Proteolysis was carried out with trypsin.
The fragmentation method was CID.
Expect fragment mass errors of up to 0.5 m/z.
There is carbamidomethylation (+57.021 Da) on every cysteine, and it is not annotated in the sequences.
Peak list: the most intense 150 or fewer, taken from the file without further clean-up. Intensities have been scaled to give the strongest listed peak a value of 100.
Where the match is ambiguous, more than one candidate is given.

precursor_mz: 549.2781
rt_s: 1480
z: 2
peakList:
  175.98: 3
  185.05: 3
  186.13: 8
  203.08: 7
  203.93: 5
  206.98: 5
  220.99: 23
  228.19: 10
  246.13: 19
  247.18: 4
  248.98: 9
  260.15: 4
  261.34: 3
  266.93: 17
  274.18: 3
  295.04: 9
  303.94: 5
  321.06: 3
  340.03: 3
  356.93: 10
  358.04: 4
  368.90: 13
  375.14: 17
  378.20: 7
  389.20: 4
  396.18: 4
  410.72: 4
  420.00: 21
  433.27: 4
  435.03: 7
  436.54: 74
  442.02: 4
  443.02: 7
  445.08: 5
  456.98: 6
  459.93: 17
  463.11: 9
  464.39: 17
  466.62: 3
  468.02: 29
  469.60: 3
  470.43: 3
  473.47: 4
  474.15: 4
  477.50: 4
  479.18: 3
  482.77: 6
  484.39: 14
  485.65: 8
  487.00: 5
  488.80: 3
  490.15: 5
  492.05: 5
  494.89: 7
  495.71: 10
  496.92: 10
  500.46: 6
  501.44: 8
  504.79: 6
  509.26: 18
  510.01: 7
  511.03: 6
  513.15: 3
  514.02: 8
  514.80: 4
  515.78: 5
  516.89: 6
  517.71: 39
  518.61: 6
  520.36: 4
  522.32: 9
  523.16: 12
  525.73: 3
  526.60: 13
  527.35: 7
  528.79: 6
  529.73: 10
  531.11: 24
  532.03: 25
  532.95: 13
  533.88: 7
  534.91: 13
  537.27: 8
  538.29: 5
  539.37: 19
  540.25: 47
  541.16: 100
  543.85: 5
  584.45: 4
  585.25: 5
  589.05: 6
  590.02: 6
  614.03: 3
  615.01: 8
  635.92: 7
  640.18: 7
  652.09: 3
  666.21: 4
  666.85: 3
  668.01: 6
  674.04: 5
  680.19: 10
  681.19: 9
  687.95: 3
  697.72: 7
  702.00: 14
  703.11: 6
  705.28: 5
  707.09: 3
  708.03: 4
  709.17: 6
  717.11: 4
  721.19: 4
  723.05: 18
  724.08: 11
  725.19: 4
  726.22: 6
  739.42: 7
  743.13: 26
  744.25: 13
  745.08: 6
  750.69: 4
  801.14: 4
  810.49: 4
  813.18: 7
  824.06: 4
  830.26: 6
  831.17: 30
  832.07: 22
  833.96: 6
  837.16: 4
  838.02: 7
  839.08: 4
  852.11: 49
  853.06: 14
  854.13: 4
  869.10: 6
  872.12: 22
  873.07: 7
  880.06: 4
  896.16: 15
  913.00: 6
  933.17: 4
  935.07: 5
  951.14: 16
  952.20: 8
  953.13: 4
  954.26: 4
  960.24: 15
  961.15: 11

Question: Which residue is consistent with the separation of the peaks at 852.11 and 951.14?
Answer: Between the peaks lies a gap of 99.03, matching valine (V), for which the residue mass is 99.07.

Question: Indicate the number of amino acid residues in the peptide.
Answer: 9 amino acid residues.

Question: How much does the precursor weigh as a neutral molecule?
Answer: Multiplying (m/z − 1.00728) by 2 gives a neutral mass of 1096.542 Da.

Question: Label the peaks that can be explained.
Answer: 375.14 y(3); 589.05 y(5); 295.04 y(5)^2+; 702.00 y(6); 831.17 y(7); 960.24 y(8); 266.93 b(2); 723.05 b(6); 852.11 b(7); 951.14 b(8); 356.93 y(3)-H2O; 248.98 b(2)-H2O; 590.02 b(5)-H2O; 933.17 b(8)-H2O; 540.25 parent-H2O^2+; 541.16 parent-NH3^2+; 703.11 y(6) 13C; 724.08 b(6) 13C; 853.06 b(7) 13C; 952.20 b(8) 13C; 961.15 y(8) 13C

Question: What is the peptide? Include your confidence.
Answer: HEEIVDEVK, firm, 99%

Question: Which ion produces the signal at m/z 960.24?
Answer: The signal at m/z 960.24 corresponds to y(8), namely the last 8 residues (EEIVDEVK), charge 1+.

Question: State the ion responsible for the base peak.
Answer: The peak at m/z 541.16 comes from parent-NH3^2+, that is, the whole peptide after loss of ammonia.

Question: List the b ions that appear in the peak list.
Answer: b2, b6, b7 and b8.

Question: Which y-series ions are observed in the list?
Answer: y3, y5, y6, y7 and y8.